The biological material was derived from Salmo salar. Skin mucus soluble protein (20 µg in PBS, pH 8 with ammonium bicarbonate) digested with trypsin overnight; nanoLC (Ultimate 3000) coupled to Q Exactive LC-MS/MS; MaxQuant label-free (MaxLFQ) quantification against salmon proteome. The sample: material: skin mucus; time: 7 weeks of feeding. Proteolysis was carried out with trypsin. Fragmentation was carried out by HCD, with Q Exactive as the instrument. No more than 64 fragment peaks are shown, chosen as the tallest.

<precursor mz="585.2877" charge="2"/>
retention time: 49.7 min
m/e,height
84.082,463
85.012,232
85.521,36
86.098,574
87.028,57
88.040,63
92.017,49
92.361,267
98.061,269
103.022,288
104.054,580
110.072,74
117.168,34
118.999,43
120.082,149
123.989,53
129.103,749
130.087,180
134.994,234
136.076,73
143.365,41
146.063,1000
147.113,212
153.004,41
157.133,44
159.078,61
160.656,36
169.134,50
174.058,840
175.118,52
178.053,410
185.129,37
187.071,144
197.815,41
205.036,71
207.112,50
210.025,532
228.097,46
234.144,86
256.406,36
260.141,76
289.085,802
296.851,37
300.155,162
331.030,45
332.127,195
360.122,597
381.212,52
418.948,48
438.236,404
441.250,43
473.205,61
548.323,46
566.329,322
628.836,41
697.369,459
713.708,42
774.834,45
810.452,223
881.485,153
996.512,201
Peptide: (ac)-MDALMKGFSK (prob. 99%)
Modifications: acetylation on the N-terminus
Calculated mass: 1168.5621 Da
Matched intensity: 73%
Bond coverage: 9 of 9
Observed mass: 1168.561 Da
Residues the ladder does not order: none
Ion assignments: 146.063 (a1), 174.058 (b1), 289.085 (b2), 129.103 (y1-18), 360.122 (b3), 104.054 (Imm-M), 86.098 (Imm-L/I), 84.082 (Imm-K-17), 697.369 (y6), 438.236 (y4), 566.329 (y5), 810.452 (y7), 147.113 (y1), 996.512 (y9), 332.127 (a3), 130.087 (y1-17), 300.155 (int DAL), 881.485 (y8), 120.082 (Imm-F), 187.071 (int DA), 234.144 (y2), 260.141 (int MK), 88.040 (Imm-D), 159.078 (int DA-28), 473.205 (b4), 381.212 (y3), 548.323 (y5-18), 157.133 (int AL-28), 441.250 (y8^2), 185.129 (int AL)